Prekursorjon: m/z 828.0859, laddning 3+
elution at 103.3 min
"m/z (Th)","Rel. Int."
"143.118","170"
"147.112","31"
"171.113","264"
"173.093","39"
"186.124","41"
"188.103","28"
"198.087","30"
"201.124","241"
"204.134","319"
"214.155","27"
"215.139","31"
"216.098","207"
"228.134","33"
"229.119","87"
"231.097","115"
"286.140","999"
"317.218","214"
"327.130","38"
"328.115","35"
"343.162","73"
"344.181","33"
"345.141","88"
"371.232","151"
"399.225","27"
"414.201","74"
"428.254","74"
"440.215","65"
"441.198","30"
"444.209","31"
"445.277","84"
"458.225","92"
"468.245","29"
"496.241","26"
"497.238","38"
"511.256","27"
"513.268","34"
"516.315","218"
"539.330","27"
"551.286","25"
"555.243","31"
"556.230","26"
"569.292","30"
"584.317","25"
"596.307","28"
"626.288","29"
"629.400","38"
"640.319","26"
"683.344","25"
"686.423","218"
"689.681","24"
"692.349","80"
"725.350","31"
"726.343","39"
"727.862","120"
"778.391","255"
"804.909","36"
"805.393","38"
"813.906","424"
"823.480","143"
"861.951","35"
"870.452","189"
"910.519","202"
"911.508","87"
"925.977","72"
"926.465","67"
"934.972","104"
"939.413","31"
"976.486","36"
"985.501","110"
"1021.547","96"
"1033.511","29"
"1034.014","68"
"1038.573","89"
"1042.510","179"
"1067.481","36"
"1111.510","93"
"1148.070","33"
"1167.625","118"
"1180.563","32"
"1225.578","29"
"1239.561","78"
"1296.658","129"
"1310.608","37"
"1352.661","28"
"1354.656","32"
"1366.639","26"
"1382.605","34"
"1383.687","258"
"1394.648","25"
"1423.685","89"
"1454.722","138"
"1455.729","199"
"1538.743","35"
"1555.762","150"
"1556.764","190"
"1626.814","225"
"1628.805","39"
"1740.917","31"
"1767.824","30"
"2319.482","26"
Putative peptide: VADLNTEIATASEEQSHGIAQIGK
Confidence in the match: very strong
Not ruled out: none close
Elemental formula: C104H172N30O40
Theoretical neutral mass: 2481.2347 Da
Error: +0.5 ppm
Matched intensity: 86%
Source protein: Mcp protein (mcp, Q6MPC5)
Residues: 410-433
Observed mass: 2481.236 Da
Residues whose order the peaks leave open: V1-A2
What each peak is:
b3 286.14
y16^2 813.91
y2 204.13
b2 171.11
y13 1383.69
y15^2 778.39
int DL-28 201.12
y16 1626.81
y7 686.42
y5 516.32
y3 317.22
int NT 216.10
y9 910.52
y14+i 1455.73
y15+i 1556.76
y17^2 870.45
y20^2 1042.51
a2 143.12
a4 371.23
y15 1555.76
y8 823.48
y14 1454.72
y12 1296.66
y14^2 727.86
y11 1167.63
int TE 231.10
y19^2 985.50
y18^2 934.97
y10-17 1021.55
int LNTE 458.23
y10 1038.57
int NTE 345.14
int DL 229.12
y4 445.28
y13^2 692.35
int ADLN 414.20
y4-17 428.25
int DLN 343.16
y18-18^2 925.98
y20-17^2 1034.01
y18-17^2 926.47
y2-18 186.12
int AT 173.09
y6 629.40
y16-17^2 805.39
int NTE-18 327.13
y16-18^2 804.91
y19-18^2 976.49
y15-17 1538.74
b5 513.27
int TEI 344.18
y22-17^2 1148.07
int LN 228.13
b7-18 725.35
y1 147.11
int DLNT 444.21
int NT-18 198.09
y20-18^2 1033.51
int NT-28 188.10
b6-18 596.31
b4 399.23
b5-17 496.24
y12-17^2 640.32
y13-18^2 683.34
y11^2 584.32

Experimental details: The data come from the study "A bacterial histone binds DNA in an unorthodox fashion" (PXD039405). Recorded for this sample: organism: Bdellovibrio bacteriovorus; material: cells; extract: whole cell extract; method: Q Exactive, HCD, 120 min gradient. Enzymatic digestion was performed using trypsin. Fragmentation = HCD.